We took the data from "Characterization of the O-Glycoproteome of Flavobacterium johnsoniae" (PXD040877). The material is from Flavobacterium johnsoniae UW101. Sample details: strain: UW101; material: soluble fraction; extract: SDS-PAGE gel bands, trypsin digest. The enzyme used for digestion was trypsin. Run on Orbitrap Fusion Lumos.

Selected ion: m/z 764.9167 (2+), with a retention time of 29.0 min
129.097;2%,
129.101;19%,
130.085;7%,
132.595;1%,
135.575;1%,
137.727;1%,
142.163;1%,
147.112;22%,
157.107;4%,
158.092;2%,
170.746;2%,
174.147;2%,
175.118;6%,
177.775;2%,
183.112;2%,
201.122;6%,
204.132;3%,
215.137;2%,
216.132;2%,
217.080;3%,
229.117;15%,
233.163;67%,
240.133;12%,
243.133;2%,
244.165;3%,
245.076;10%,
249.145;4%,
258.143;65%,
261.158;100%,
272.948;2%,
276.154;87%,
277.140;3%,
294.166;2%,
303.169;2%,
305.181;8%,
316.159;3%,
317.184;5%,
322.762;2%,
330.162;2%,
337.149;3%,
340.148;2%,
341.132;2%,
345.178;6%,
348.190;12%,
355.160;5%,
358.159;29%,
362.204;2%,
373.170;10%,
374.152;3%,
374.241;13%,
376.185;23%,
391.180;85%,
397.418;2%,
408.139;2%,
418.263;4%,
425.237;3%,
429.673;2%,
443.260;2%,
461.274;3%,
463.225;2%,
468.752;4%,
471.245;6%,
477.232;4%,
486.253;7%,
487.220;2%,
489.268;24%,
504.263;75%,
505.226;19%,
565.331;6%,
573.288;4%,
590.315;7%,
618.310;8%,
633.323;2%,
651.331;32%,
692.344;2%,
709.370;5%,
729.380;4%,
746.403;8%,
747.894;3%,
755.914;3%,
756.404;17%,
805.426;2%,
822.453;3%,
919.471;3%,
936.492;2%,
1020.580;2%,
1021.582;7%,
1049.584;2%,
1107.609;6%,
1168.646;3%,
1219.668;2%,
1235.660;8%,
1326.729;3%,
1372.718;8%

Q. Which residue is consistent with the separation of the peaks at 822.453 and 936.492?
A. The gap amounts to 114.039; the matching residue is asparagine (N) at residue mass 114.043.

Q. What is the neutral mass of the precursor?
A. 1527.819 Da, calculated as (m/z − 1.00728) × 2.

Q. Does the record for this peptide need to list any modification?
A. Negative.

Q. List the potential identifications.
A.
- RHQSSLINLFGTR - 99%

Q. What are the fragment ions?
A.
y1-H2O 157.11
y1-NH3 158.09
y1 175.12
b2-H2O 276.15
b2-NH3 277.14
b2 294.17
y3-NH3 316.16
y4-NH3 463.23
b8^2+ 468.75
b10-NH3^2+ 590.32
b6-NH3 692.34
b6 709.37
parent-H2O^2+ 755.91
parent-NH3^2+ 756.40
b7-NH3 805.43
b7 822.45
b8-NH3 919.47
b8 936.49
y9 1020.58
a9 1021.58
b9 1049.58
y10 1107.61
y11 1235.66
y12 1372.72